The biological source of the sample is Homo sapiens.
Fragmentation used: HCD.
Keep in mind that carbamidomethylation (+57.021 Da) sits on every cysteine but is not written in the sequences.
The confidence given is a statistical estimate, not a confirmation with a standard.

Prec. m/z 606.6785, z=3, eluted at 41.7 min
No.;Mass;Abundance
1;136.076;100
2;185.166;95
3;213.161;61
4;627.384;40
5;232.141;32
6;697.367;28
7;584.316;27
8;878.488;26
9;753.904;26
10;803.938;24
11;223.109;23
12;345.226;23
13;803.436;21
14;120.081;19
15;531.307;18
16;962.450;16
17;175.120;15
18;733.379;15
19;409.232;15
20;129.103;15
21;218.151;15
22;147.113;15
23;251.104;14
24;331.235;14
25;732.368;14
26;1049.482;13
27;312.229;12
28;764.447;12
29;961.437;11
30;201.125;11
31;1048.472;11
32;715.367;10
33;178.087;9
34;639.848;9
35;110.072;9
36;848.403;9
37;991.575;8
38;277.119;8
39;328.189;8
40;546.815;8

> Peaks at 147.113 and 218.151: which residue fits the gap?
Measured gap 71.038 versus residue mass 71.037: a match to alanine (A).

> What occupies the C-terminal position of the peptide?
K = lysine.

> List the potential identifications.
LVVLDADTINHPAQLAK
Estimated confidence: confident, 99%

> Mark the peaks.
110.072 → Imm-H
129.103 → y1-H2O
147.113 → y1
185.166 → a2
201.125 → y2-NH3
213.161 → b2
218.151 → y2
312.229 → b3
328.189 → int. VLD
331.235 → y3
546.815 → y10^2
627.384 → y6
639.848 → y12^2
697.367 → y13^2
753.904 → y14^2
764.447 → y7
803.436 → y15^2
803.938 → y15^2+i
878.488 → y8
991.575 → y9

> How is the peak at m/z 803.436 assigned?
The ion y15^2 gives the peak at m/z 803.436; it corresponds to the last 15 residues (VLDADTINHPAQLAK), charge 2+.